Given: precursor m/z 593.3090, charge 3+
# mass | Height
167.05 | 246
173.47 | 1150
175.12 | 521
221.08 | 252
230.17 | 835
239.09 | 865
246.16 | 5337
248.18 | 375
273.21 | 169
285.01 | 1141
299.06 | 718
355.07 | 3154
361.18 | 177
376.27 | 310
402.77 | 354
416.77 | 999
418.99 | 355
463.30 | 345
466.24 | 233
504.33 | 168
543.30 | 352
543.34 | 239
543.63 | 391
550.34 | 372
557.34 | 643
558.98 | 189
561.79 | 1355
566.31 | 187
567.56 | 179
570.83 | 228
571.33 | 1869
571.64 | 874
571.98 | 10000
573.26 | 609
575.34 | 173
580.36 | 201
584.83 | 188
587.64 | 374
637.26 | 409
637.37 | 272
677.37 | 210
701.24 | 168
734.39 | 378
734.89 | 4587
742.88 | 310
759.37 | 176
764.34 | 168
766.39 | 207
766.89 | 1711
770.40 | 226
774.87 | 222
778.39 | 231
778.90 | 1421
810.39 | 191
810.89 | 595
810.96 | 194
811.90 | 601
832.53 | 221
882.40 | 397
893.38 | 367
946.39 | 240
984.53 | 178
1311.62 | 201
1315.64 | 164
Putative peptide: [TMT6plex]-STGK[TMT6plex]PPDM[Oxidation]EDAR
Match confidence: high
PTMs: a TMT 6/10/11-plex tag on the N-terminus, a TMT 6/10/11-plex tag on K4 and oxidation on M8 | Elemental formula: C68[13C]8H126N18[15N]2O26S | Calculated mass: 1776.9082 Da | Matched intensity: 47% | Bonds covered: 5 of 11 | Organism: Chaetomium thermophilum | Stretches of unproven order: S1-K4, P5-D7, M8-E9
Fragment ions: y1 = 175.12, whole tag = 230.17, y2 = 246.16, y3 = 361.18, b4^2 = 416.77, b7^2 = 571.33, precursor-CH4SO^3 = 571.98, y5-CH4SO = 573.26, y5 = 637.26, internal PPDM[Oxidation]ED = 701.24, b10^2 = 766.89, b4 = 832.53, y8-CH4SO = 882.40, y8 = 946.39

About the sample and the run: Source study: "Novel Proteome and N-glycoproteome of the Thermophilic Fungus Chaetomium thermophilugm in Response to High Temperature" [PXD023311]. This one is from Thermochaetoides thermophila. For digestion, trypsin was used. Spectra were acquired by HCD fragmentation; the instrument was Q Exactive Plus.